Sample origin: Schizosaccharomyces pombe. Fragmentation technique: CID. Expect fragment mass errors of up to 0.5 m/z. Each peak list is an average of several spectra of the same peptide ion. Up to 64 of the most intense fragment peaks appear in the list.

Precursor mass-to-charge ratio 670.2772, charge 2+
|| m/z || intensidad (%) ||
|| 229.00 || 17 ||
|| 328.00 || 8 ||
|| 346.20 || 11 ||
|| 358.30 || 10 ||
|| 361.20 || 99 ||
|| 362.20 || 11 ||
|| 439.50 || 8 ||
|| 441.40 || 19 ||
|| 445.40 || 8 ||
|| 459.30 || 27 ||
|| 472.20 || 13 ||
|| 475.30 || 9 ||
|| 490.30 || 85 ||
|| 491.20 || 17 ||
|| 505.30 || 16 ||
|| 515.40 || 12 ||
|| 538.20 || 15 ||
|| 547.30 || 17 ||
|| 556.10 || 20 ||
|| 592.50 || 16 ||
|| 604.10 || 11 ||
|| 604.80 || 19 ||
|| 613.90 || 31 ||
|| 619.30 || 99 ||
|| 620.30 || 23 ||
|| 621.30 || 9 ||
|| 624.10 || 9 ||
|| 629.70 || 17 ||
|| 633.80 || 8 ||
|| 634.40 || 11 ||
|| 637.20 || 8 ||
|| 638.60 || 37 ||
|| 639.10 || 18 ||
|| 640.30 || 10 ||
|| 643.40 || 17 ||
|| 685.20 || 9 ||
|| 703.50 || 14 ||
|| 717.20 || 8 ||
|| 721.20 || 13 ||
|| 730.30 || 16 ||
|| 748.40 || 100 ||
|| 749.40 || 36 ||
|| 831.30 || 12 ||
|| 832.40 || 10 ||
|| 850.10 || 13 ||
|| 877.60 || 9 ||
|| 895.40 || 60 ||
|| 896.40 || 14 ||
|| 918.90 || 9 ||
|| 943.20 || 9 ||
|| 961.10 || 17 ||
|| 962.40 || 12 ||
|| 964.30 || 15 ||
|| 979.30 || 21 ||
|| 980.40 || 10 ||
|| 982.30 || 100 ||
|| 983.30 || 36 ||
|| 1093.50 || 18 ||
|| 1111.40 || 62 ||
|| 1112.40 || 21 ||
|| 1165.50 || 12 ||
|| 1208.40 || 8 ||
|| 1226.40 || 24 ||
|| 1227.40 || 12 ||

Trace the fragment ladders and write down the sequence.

A precursor at m/z 670.2772 with charge 2+ means a neutral mass of 1338.540 Da.

Reading the y ions from the C-terminus, with water plus a proton (19.018) as the start:
y2 361.20: +342.18 = a gap (could be R + W, in either order)
y3 490.30: +129.10 = E
y4 619.30: +129.00 = E
y5 748.40: +129.10 = E
y6 895.40: +147.00 = a gap consistent with F, or M(+15.99)
y7 982.30: +86.90 = S
y8 1111.40: +129.10 = E
y9 1226.40: +115.00 = D
MH+ minus the last y ion: 113.15 = L/I

Here is the b series, read from the N-terminus and starting from a proton (1.007):
b2 229.00: +227.99 = a gap (could be D + L/I, or E + V, or M + P, or N + N, in either order)
b3 358.30: +129.30 = E
b4 445.40: +87.10 = S
b6 721.20: +275.80 = a gap (could be E + F, or E + M(+15.99), or L/I + Y, in either order)
b7 850.10: +128.90 = E
b8 979.30: +129.20 = E
b9 1165.50: +186.20 = W
Gap between the last b ion and the whole peptide (MH+, less water): 156.04 = R

Result: LDES<gap 147.00>EEEWR, incomplete where a mass is shown. L = Leu or Ile.

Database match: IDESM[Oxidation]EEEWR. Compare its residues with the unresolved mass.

M[Oxidation] accounts for the 147.00 gap (calc. 147.035).
Total: 1338.540 Da calculated, 1338.540 Da from the precursor.

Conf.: 99%
Explained peaks: 982.30 y7; 748.40 y5; 361.20 y2; 619.30 y4; 490.30 y3; 1111.40 y8; 895.40 y6; 983.30 y7+i; 749.40 y5+i; 613.90 y9(2+); 1226.40 y9; 620.30 y4+i; 979.30 b8; 1112.40 y8+i; 1093.50 y8-H2O; 491.20 y3+i; 229.00 b2; 730.30 y5-H2O; 964.30 y7-H2O; 896.40 y6+i; 721.20 b6; 850.10 b7; 472.20 y3-H2O; 1165.50 b9; 1227.40 y9+i; 362.20 y2+i; 980.40 b8+i; 358.30 b3; 445.40 b4; 1208.40 y9-H2O